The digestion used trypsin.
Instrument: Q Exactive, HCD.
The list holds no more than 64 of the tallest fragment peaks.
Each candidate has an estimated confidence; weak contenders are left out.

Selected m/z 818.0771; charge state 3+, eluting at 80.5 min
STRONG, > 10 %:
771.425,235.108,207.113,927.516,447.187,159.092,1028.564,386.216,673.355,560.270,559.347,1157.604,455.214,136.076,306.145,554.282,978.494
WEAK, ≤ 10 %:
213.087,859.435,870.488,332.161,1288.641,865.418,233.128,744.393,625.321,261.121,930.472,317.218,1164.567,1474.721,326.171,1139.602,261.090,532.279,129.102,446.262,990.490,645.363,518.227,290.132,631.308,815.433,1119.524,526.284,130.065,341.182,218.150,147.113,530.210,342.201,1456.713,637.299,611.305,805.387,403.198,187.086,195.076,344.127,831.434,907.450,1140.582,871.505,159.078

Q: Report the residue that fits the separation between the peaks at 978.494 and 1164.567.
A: The gap comes to 186.073. The residue that fits is tryptophan (W), residue mass 186.079.

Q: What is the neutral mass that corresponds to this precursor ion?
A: 2451.209 Da, calculated as (m/z − 1.00728) × 3.

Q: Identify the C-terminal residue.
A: Lysine, written K.

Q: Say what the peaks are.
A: y1+ +K 147.11 | y2+ +A 218.15 | y3+ +V 317.22 | y4+ +E 446.26 | y5+ +L 559.35 | y7+ +PD 771.43 | y7++ 386.22 | y8+ +V 870.49 | y9+ +G 927.52 | y10+ +T 1028.56 | y11+ +E 1157.60 | y12+ +M 1288.64 | y13+ +W 1474.72 | b2+ +AY 235.11 | b3+ +A 306.15 | b4+ +P 403.20 | b6+ +YA 637.30 | b9+ +DLI 978.49 | b10+ +W 1164.57 | y1-H2O+ 129.10 | y11-H2O+ 1139.60 | y11-NH3+ 1140.58 | y13-H2O+ 1456.71 | a2+ 207.11 | TG internal 159.08 | PD internal 213.09 | ME internal 261.09 | PDL internal 326.17 | YAP internal 332.16 | DLI internal 342.20 | PYAD internal 447.19 | PDLE internal 455.21 | PDLEV internal 554.28 | PYADL internal 560.27 | PDLEVA internal 625.32 | PYADLI internal 673.36 | imm Y 136.08 | imm W 159.09

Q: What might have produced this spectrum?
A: AYAPYADLIWMETGVPDLEVAK (near certain, 99%)

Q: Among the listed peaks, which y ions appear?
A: y1, y2, y3, y4, y5, y7, y8, y9, y10, y11, y12 and y13.

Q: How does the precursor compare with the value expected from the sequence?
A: The theoretical value, m/z 818.0750, yields a relative error of +2.6 ppm.

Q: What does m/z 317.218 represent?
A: Ion y3+ is the peak at m/z 317.218: the last 3 residues (VAK), charge 1+.

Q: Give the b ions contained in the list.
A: b2, b3, b4, b6, b9 and b10.